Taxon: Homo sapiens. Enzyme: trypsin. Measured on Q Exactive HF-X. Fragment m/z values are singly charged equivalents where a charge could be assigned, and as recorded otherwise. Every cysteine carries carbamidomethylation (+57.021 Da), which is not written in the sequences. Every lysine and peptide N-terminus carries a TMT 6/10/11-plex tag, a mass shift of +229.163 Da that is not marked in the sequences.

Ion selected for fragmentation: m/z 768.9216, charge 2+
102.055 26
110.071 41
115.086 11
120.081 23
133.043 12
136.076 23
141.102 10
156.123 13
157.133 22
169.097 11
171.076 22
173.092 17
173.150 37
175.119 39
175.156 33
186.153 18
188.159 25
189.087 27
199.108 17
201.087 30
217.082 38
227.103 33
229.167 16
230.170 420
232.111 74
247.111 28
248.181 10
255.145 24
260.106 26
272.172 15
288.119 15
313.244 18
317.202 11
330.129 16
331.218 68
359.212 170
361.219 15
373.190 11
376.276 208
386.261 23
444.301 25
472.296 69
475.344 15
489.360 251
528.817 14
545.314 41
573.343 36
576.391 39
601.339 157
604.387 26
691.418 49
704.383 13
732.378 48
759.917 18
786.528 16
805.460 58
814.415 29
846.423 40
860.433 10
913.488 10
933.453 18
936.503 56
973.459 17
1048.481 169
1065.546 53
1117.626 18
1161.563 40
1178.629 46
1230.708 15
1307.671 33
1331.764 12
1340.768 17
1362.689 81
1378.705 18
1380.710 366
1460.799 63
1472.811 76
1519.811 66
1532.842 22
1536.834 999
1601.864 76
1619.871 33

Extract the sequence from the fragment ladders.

Charge 2+ and m/z 768.9216 put the neutral mass of the precursor at 1535.829 Da.

y ladder (C-terminus first), start = water + proton (19.018):
y1 376.276: +357.258 = K(+229.16)
y2 489.360: +113.084 = L/I
y3 604.387: +115.027 = D
y4 691.418: +87.031 = S
y5 805.460: +114.042 = N
y6 936.503: +131.043 = M
y7 1065.546: +129.043 = E
y8 1178.629: +113.083 = L/I
Going from the last y ion to the whole peptide (MH+): 358.21 = E with the terminal +229.16

The b-ion series, read from the N-terminus, with a start of 1.007 (one proton):
b1 359.212: +358.205 = E with the terminal +229.16
b2 472.296: +113.084 = L/I
b3 601.339: +129.043 = E
b4 732.378: +131.039 = M
b5 846.423: +114.045 = N
b6 933.453: +87.030 = S
b7 1048.481: +115.028 = D
b8 1161.563: +113.082 = L/I
Difference between MH+ less water and the last b ion: 357.26 = K(+229.16)

Peptide match ELEMNSDLK; calc. mass 1535.827 Da. The masses do not tell L from I, so that choice is not read from the ladders.

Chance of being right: 0.99
Labelled peaks: 376.276 (y1 +K) | 489.360 (y2 +L) | 604.387 (y3 +D) | 691.418 (y4 +S) | 805.460 (y5 +N) | 936.503 (y6 +M) | 1065.546 (y7 +E) | 1178.629 (y8 +L) | 359.212 (b1 +E) | 472.296 (b2 +L) | 601.339 (b3 +E) | 732.378 (b4 +M) | 846.423 (b5 +N) | 933.453 (b6 +S) | 1048.481 (b7 +D) | 1161.563 (b8 +L) | 331.218 (a1) | 444.301 (a2) | 573.343 (a3) | 704.383 (a4) | 759.917 (precursor-H2O++) | 1536.834 (precursor) | 102.055 (imm(E)) | 230.170 (intact tag)